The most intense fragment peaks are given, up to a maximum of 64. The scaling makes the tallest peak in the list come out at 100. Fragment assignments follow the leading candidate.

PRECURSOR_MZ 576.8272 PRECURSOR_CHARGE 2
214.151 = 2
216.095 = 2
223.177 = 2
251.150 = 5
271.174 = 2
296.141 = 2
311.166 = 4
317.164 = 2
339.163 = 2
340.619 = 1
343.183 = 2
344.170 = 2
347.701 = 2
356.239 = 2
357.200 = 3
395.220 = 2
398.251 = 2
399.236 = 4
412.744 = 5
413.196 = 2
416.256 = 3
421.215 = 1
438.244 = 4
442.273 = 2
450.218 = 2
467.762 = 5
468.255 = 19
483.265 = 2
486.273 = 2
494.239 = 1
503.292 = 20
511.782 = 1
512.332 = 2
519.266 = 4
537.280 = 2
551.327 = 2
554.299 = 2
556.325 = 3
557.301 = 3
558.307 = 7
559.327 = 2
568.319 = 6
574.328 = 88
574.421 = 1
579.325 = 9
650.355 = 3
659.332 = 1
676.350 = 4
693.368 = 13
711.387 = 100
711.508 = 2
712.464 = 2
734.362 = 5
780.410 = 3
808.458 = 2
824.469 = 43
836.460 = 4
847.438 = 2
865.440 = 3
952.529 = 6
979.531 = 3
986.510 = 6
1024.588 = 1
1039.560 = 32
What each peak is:
| m/z | ion |
|---|---|
| 216.095 | internal SQ |
| 251.150 | internal LH |
| 271.174 | y2-NH3 |
| 311.166 | b3-H2O |
| 398.251 | y3-H2O |
| 399.236 | y3-NH3 |
| 412.744 | y7 2+ |
| 416.256 | y3 |
| 442.273 | b4 |
| 467.762 | y8-H2O 2+ |
| 468.255 | y8-NH3 2+ |
| 486.273 | y4-NH3 |
| 503.292 | y4 |
| 551.327 | a5 |
| 556.325 | y5-H2O |
| 557.301 | y5-NH3 |
| 568.319 | precursor-NH3 2+ |
| 574.328 | y5 |
| 579.325 | b5 |
| 650.355 | b6 |
| 693.368 | y6-H2O |
| 711.387 | y6 |
| 824.469 | y7 |
| 847.438 | b8-H2O |
| 865.440 | b8 |
| 952.529 | y8 |
| 1039.560 | y9 |
Potential peptides:
  LSQLHASQLR | 0.99
Elemental formula: C49H85N17O15
Monoisotopic mass: 1151.6411 Da
Mass error: -1.1 ppm
Share of listed intensity explained: 81%
Cleavages seen: 8 of 9
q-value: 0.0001
Protein match: Hemoglobin subunit alpha-4 (HBA4, B5XD73)
Protein positions: 85-94
Order taken from the database: L9-R10

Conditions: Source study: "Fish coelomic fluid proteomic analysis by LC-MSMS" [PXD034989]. Digest: trypsin. Acquisition instrument: timsTOF Pro.